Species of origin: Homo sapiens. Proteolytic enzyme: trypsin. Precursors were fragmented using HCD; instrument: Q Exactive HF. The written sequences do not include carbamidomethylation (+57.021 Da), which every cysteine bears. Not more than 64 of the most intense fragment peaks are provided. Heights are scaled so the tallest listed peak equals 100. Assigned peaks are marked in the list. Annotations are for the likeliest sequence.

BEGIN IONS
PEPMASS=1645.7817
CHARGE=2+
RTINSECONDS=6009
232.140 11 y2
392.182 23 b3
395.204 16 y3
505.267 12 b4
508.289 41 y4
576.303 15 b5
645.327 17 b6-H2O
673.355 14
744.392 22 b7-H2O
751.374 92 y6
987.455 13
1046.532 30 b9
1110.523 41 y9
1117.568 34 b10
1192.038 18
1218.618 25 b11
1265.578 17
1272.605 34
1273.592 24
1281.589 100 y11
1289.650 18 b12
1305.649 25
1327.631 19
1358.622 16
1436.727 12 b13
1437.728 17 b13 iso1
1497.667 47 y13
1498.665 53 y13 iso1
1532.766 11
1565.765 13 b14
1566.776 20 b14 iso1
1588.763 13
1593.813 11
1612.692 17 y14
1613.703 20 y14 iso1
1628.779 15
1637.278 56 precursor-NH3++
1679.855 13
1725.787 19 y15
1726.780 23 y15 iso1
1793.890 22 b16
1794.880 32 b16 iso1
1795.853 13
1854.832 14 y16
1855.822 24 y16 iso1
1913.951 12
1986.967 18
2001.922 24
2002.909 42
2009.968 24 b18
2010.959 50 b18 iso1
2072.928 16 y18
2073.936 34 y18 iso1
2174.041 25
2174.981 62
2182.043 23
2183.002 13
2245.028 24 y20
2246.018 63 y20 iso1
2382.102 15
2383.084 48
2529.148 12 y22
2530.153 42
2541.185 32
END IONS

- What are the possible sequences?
  DLYLASVFHATAFELDTDGNPFDQDIYGR
Match confidence: 99%